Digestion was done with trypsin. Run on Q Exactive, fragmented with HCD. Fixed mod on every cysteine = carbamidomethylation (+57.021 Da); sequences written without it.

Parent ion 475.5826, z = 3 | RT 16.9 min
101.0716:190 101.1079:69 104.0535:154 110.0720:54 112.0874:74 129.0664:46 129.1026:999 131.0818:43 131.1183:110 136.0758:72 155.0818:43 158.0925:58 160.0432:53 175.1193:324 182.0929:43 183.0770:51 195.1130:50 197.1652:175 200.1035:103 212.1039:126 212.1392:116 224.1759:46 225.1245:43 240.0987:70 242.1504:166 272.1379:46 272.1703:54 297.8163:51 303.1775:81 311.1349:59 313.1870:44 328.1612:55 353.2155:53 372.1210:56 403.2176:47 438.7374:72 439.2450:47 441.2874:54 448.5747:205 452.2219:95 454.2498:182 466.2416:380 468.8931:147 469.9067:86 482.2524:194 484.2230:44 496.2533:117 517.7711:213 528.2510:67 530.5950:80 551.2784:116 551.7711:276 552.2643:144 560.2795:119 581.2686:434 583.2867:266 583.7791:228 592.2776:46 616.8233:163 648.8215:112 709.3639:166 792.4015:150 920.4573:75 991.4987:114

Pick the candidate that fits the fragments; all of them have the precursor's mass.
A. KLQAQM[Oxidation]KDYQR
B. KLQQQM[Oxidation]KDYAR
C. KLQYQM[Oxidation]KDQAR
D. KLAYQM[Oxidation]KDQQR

KLQAQM[Oxidation]KDYQR, option A. Ion types: b and y; matched: 9 for A, 4 for B, 4 for C and 4 for D.

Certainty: confident, 99%
Peak labels: 101.0716 immonium Q, 101.1079 a_1, 104.0535 immonium M, 112.0874 immonium R-NH3, 136.0758 immonium Y, 158.0925 y_1-NH3, 175.1193 y_1, 212.1392 b_4-H2O(2+), 224.1759 b_2-H2O, 303.1775 y_2, 313.1870 internal LQA, 328.1612 internal QAQ, 353.2155 b_3-NH3, 441.2874 b_4, 454.2498 precursor-CH4SO(3+), 466.2416 y_3, 469.9067 precursor-NH3(3+), 484.2230 y_7-NH3(2+), 496.2533 y_8-CH4SO(2+), 528.2510 y_8(2+), 560.2795 y_9-CH4SO(2+), 581.2686 y_4, 592.2776 y_9(2+), 616.8233 y_10-CH4SO(2+), 648.8215 y_10(2+), 709.3639 y_5, 792.4015 y_6-CH4SO, 920.4573 y_7-CH4SO, 991.4987 y_8-CH4SO